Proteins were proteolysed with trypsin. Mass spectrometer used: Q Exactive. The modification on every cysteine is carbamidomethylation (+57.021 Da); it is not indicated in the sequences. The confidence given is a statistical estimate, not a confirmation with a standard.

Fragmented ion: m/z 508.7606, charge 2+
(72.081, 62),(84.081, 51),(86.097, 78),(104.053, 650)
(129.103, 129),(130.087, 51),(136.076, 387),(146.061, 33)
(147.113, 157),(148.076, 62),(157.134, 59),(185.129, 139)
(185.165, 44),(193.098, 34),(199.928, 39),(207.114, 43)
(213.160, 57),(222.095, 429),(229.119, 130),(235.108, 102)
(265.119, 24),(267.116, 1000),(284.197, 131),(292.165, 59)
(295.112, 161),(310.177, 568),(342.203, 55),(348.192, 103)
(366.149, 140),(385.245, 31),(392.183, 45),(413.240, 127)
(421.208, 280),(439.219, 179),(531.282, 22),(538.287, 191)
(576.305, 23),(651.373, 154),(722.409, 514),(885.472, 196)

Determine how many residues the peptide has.
8 residues.

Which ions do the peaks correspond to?
a2 (267.116), Imm-M (104.053), y2 (310.177), y6 (722.409), Imm-Y (136.076), y3-H2O (421.208), y7 (885.472), y4 (538.287), y3 (439.219), b2 (295.112), y1 (147.113), y5 (651.373), b3 (366.149), int AL (185.129), int ALV (284.197), int VE (229.119), y1-H2O (129.103), int ALVE (413.240), int YAL (348.192), int YA (235.108), Imm-L/I (86.097), Imm-V (72.081), int AL-CO (157.134), y2-H2O (292.165), int LV (213.160), int LVE (342.203), y1-NH3 (130.087), Imm-K-NH3 (84.081), int VEY (392.183), int LV-CO (185.165), int YA-CO (207.114)

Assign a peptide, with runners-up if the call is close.
MYALVEYK (0.99)

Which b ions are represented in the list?
b2 and b3.